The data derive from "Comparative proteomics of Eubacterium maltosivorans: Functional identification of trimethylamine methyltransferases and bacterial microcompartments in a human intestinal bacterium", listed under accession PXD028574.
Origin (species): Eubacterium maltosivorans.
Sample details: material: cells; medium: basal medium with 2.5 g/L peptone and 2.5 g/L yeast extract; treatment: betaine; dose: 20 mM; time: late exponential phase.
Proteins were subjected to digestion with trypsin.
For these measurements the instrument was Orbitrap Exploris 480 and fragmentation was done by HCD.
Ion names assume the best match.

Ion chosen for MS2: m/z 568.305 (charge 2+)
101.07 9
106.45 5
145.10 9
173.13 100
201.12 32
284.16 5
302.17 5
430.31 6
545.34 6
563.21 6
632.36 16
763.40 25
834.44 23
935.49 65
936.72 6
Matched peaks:
y4	430.31
y5	545.34
y6	632.36
y7	763.40
y8	834.44
y9	935.49
b2	201.12
b3	302.17
b3-H2O	284.16
a2	173.13
Best match: TVTAMSDGILK (prob. 99%)
PTMs: none | Elemental formula: C48H86N12O17S | Theoretical neutral mass: 1134.5955 Da | Share of listed intensity explained: 89% | Backbone bonds with an ion: 6 of 10 | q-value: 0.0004 | Source protein: GTP cyclohydrolase 1 (folE, A0A4P9C6U5) | Location: 159-169 | Order not shown by the fragments: T1-V2, G8-K11